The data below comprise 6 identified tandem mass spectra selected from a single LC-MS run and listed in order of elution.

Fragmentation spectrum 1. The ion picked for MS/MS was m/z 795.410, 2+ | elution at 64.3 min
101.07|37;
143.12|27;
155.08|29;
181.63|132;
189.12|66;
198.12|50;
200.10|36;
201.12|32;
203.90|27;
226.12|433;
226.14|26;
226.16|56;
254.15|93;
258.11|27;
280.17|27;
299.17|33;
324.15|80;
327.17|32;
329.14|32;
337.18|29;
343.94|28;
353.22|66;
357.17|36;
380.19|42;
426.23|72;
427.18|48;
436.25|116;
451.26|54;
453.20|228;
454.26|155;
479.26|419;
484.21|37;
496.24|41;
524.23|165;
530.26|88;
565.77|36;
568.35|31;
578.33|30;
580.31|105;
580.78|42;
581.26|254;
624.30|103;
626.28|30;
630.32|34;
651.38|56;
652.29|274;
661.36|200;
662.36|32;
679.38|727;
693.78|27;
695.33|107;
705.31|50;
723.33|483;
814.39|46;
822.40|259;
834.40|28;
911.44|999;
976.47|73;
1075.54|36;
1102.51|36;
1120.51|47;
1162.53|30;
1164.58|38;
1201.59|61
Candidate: VTPQPGVPPEEAGAAVA [highly likely, 90%]
Calculated monoisotopic mass: 1588.8097 Da
Cleavages seen: 6 of 16
Termini: one end was not made by the enzyme
Interpreted peaks:
  189.12 y2
  814.39 y9
  911.44 y10
  1164.58 y13
  201.12 b2
  426.23 b4
  580.31 b6
  679.38 b7
  280.17 b3-18
  661.36 b7-18
  662.36 b7-17
  651.38 a7
  200.10 internal-AGA
  254.15 internal-PGV
  258.11 internal-EAG
  299.17 internal-GAAV
  324.15 internal-PPE
  327.17 internal-TPQ
  329.14 internal-EAGA
  380.19 internal-PQPG
  427.18 internal-PEEA
  453.20 internal-PPEE
  479.26 internal-PQPGV
  524.23 internal-PPEEA
  581.26 internal-PPEEAG
  101.07 imm Q

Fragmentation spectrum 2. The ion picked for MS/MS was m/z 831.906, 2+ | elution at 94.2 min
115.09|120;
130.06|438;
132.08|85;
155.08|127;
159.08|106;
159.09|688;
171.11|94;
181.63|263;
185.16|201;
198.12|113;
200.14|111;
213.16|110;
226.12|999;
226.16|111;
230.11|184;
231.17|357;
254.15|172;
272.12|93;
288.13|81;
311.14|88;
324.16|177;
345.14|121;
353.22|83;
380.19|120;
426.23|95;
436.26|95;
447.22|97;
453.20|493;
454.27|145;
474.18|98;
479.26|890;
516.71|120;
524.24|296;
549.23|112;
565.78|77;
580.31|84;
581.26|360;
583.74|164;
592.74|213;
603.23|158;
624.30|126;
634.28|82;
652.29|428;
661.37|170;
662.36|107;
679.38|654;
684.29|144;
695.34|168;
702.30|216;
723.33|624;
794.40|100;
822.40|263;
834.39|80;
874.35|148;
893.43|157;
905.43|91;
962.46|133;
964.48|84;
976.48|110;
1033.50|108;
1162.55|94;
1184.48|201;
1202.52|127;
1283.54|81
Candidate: TQDEEVGDGTTSVIVL [highly likely, 90%]
Calculated monoisotopic mass: 1661.7996 Da
Cleavages seen: 7 of 15
Termini: one end was not made by the enzyme
Interpreted peaks:
  231.17 y2
  230.11 b2
  345.14 b3
  474.18 b4
  603.23 b5
  702.30 b6
  874.35 b8
  213.16 y2-18
  684.29 b6-18

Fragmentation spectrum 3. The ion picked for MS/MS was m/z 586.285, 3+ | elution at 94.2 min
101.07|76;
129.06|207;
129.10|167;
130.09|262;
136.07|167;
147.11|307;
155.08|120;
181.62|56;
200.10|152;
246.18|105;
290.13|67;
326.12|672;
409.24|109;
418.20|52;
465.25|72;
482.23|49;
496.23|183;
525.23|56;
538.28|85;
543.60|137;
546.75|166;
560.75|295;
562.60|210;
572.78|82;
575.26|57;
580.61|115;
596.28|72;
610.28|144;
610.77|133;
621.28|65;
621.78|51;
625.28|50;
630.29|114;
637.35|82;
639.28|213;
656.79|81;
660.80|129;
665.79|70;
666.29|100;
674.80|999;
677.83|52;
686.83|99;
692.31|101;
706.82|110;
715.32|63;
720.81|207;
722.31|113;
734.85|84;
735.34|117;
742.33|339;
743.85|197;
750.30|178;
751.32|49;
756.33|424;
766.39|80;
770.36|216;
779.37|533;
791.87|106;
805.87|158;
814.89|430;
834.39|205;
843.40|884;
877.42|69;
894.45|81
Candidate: AGAANLDVIQEVEYVK + a calcium ion in place of two protons (+37.947 Da) (site open) [highly likely, 90%]
Interpreted peaks:
  147.11 y1
  246.18 y2
  409.24 y3
  538.28 y4
  637.35 y5
  766.39 y6
  894.45 y7
  630.29 y10^2+
  686.83 y11^2+
  743.85 y12^2+
  779.37 y13^2+
  814.89 y14^2+
  543.60 y14^3+
  843.40 y15^2+
  562.60 y15^3+
  129.06 b2
  200.10 b3
  750.30 b8
  129.10 y1-18
  130.09 y1-17
  877.42 y7-17
  621.28 y10-18^2+
  621.78 y10-17^2+
  677.83 y11-18^2+
  734.85 y12-18^2+
  735.34 y12-17^2+
  770.36 y13-18^2+
  805.87 y14-18^2+
  834.39 y15-18^2+
  101.07 a2
  722.31 a8
  580.61 precursor-17^3+
  136.07 imm Y

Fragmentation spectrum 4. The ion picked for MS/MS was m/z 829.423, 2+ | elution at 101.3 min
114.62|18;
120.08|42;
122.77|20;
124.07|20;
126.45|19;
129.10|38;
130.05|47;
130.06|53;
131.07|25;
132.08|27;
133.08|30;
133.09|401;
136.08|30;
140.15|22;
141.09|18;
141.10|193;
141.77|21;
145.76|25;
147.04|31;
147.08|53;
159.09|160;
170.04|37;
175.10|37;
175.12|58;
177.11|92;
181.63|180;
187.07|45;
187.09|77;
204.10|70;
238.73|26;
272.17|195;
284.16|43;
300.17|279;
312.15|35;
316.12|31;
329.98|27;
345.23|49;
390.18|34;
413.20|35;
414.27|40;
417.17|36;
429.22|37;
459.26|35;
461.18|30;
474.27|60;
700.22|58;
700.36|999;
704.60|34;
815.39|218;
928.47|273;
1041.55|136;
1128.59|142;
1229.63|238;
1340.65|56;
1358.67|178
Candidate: LWETSLLDPEEGIR [almost certain, 99%]
Calculated monoisotopic mass: 1656.8359 Da
Cleavages seen: 10 of 13
Termini: one end was not made by the enzyme
Interpreted peaks:
  175.12 y1
  345.23 y3
  474.27 y4
  700.36 y6
  815.39 y7
  928.47 y8
  1041.55 y9
  1128.59 y10
  1229.63 y11
  1358.67 y12
  300.17 b2
  1340.65 y12-18
  272.17 a2
  187.07 internal-EG
  159.09 imm W

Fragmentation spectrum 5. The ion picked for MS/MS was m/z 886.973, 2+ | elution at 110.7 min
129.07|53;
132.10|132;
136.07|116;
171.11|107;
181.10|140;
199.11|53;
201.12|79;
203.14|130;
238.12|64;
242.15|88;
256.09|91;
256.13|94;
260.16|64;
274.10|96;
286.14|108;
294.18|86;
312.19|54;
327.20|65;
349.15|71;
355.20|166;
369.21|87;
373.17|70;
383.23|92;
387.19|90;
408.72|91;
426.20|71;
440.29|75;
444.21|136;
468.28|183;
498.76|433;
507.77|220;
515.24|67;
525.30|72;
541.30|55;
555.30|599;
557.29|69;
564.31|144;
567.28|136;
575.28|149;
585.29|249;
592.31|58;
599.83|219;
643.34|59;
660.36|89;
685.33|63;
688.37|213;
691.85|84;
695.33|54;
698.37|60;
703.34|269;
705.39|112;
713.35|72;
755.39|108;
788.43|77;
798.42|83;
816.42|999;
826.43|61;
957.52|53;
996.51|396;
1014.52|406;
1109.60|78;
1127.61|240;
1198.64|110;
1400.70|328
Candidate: IPSAVGYQPTLASDLGAL [almost certain, 98%]
Calculated monoisotopic mass: 1771.9356 Da
Cleavages seen: 12 of 17
Termini: one end was not made by the enzyme
Interpreted peaks:
  132.10 y1
  203.14 y2
  260.16 y3
  957.52 y10
  369.21 b4
  468.28 b5
  525.30 b6
  688.37 b7
  816.42 b8
  1014.52 b10
  1127.61 b11
  1198.64 b12
  1400.70 b14
  242.15 y3-18
  557.29 y6-18
  798.42 b8-18
  996.51 b10-18
  1109.60 b11-18
  440.29 a5
  788.43 a8
  129.07 internal-GA
  171.11 internal-AV
  181.10 internal-PT-18
  199.11 internal-PT
  238.12 internal-PSA-18
  256.09 internal-ASD-18
  256.13 internal-PSA
  274.10 internal-ASD
  286.14 internal-DLG
  294.18 internal-PTL-18
  312.19 internal-PTL
  349.15 internal-GYQ
  355.20 internal-PSAV
  373.17 internal-SDLG
  383.23 internal-PTLA
  387.19 internal-LASD
  575.28 internal-PSAVGY
  585.29 internal-PTLASD
  136.07 imm Y

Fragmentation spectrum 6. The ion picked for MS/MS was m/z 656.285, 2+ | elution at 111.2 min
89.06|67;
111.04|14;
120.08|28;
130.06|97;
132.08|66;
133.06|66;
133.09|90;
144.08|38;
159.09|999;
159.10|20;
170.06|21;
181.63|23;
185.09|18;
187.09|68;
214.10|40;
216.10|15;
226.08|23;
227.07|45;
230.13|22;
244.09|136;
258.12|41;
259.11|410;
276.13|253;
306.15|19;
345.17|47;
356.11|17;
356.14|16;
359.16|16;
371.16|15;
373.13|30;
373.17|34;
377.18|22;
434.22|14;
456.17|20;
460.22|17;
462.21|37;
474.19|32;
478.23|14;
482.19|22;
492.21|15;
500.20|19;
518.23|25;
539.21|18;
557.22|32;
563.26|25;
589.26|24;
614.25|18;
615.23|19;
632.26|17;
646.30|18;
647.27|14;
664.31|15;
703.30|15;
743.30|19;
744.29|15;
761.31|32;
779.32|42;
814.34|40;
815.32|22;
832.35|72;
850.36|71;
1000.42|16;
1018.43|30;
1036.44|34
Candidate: DQETTGFAWWA [almost certain, 99%]
Calculated monoisotopic mass: 1310.5568 Da
Cleavages seen: 7 of 10
Protein match: Photosystem II CP43 reaction center protein (psbC, P56778)
Termini: one end was not made by the enzyme
Interpreted peaks:
  276.13 y2
  462.21 y3
  244.09 b2
  373.13 b3
  474.19 b4
  632.26 b6
  779.32 b7
  850.36 b8
  1036.44 b9
  258.12 y2-18
  226.08 b2-18
  227.07 b2-17
  356.11 b3-17
  456.17 b4-18
  557.22 b5-18
  614.25 b6-18
  615.23 b6-17
  761.31 b7-18
  832.35 b8-18
  1018.43 b9-18
  216.10 a2
  306.15 internal-TGF
  377.18 internal-TGFA
  120.08 imm F
  159.09 imm W

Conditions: Biological source: Arabidopsis thaliana. Experimental condition: genotype: DCS2 overexpression (YFP tag); treatment: immunoprecipitation bait DCS2 (YFP tag). Protease for the digest: trypsin. MS/MS on Orbitrap Fusion, fragmentation by HCD.